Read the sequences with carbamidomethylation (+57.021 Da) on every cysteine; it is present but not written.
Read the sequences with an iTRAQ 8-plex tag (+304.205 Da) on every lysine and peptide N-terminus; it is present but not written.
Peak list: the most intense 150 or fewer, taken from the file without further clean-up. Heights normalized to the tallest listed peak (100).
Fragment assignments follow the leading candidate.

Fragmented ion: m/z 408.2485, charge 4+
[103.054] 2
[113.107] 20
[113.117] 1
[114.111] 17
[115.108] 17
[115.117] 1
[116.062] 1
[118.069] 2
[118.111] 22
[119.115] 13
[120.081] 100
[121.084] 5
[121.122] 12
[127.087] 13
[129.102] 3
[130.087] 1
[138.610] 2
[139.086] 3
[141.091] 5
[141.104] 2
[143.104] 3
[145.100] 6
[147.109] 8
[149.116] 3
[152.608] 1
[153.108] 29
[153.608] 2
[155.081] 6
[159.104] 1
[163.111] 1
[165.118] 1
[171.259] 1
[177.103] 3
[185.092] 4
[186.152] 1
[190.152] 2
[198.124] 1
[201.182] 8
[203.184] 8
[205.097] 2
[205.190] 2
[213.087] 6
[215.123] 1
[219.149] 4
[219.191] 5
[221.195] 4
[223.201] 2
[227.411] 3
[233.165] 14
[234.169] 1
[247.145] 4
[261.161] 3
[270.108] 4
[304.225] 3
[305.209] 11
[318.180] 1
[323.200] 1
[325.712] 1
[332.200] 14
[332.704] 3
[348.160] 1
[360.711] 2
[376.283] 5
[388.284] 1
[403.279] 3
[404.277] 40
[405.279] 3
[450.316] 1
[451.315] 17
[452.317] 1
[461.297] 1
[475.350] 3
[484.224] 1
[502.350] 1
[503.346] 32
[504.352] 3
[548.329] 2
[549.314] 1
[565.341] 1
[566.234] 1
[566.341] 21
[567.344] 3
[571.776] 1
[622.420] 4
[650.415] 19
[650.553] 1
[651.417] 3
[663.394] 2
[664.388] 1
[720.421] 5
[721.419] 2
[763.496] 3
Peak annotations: 451.315 y1, 566.341 y2, 663.394 y3, 332.200 y3(2+), 720.421 y4, 360.711 y4(2+), 404.277 b1, 503.346 b2, 650.415 b3, 763.496 b4, 548.329 y2-H2O, 549.314 y2-NH3, 376.283 a1, 475.350 a2, 622.420 a3, 127.087 int(GP-CO), 155.081 int(GP), 177.103 int(FG-CO), 185.092 int(PD-CO), 205.097 int(FG), 213.087 int(PD), 219.149 int(VF-CO), 247.145 int(VF), 270.108 int(GPD), 318.180 int(IFG), 305.209 cleaved tag, 113.107 tag reporter, 113.117 tag reporter, 114.111 tag reporter, 115.108 tag reporter, 115.117 tag reporter, 118.111 tag reporter, 119.115 tag reporter, 121.122 tag reporter, 332.704 y3(2+) M+1, 405.279 b1 M+1, 452.317 y1 M+1, 504.352 b2 M+1, 567.344 y2 M+1, 651.417 b3 M+1, 721.419 y4 M+1
Candidate sequences:
#1 VVFIFGPDK (very high)
PTMs: only the fixed ones
Formula: C65[13C]14H124N16[15N]2O18
Calculated mass: 1628.9751 Da
Precursor mass error: -6.3 ppm
Bond coverage: 8 of 8
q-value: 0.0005
Observed mass: 1628.965 Da
Stretches of unproven order: none

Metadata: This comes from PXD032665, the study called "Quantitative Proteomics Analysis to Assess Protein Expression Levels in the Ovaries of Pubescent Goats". The material is from Capra hircus. Sample details: strain: Anhui white goat; material: ovary; itraq mix: prepubertal and pubertal ovaries. The protease here was trypsin. Source instrument: Q Exactive HF.